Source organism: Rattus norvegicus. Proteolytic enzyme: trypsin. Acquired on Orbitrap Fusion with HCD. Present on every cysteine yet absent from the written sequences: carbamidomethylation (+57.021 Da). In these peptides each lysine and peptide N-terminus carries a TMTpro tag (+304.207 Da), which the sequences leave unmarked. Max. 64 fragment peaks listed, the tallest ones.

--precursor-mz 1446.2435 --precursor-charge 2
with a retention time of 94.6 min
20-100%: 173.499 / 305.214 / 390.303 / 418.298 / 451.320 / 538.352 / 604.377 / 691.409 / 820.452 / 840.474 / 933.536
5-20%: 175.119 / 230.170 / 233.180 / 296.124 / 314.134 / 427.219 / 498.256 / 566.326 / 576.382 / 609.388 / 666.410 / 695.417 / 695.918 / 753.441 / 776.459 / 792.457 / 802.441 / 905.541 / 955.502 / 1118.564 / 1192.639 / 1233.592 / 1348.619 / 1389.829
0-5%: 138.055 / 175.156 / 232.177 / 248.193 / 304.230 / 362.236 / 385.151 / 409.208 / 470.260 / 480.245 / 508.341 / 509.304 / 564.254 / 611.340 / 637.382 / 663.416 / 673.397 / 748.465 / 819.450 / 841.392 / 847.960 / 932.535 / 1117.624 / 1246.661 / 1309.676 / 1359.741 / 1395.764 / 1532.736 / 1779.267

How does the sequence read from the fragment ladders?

The precursor ion at m/z 1446.2435 carries charge 2+, so its neutral mass is 2890.472 Da.

y-ion series, C-terminus onward, starting at 19.018 (water plus a proton):
y1 451.320: +432.302 = K(+304.21)
y2 538.352: +87.032 = S
y3 609.388: +71.036 = A
y4 666.410: +57.022 = G
y5 753.441: +87.031 = S
y6 840.474: +87.033 = S
y7 955.502: +115.028 = D
y8 1118.564: +163.062 = Y
y9 1233.592: +115.028 = D
y10 1348.619: +115.027 = D
y12 1532.736: +184.117 = a gap consistent with A + L/I
Beyond the last y ion, up to the whole peptide (MH+): 1358.74 = residues not identified by this step

We read the b series from the N-terminus, starting from a proton (1.007):
b1 418.298: +417.291 = L/I with the terminal +304.21
b2 604.377: +186.079 = W
b3 691.409: +87.032 = S
b4 820.452: +129.043 = E
b5 933.536: +113.084 = L/I
b7 1117.624: +184.088 = a gap consistent with P + S
b8 1246.661: +129.037 = E
b9 1359.741: +113.080 = L/I

From these steps alone: LWSEL[gap 184.088]EL[gap 184.117]DDYDSSGASK. Each L may be isoleucine.

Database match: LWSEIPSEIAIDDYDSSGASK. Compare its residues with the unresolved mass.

PS weighs 184.085, for the gap of 184.088.
AI weighs 184.121, for the gap of 184.117.
Total: 2890.473 Da calculated, 2890.472 Da from the precursor.

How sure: high, 99%
Marked peaks: int. PSE-H2O (296.124) | whole tag (305.214) | int. PSE (314.134) | a1 (390.303) | b1 (418.298) | int. SEIP (427.219) | y1 (451.320) | int. PSEIA (498.256) | y2 (538.352) | a2 (576.382) | b2 (604.377) | y3 (609.388) | int. PSEIAI (611.340) | a3 (663.416) | y4 (666.410) | b3-H2O (673.397) | b3 (691.409) | y5 (753.441) | a4 (792.457) | b4-H2O (802.441) | b4 (820.452) | y6 (840.474) | a5 (905.541) | b5 (933.536) | y7 (955.502) | b7 (1117.624) | y8 (1118.564) | y9 (1233.592) | b8 (1246.661) | y10 (1348.619) | b9 (1359.741) | y12 (1532.736)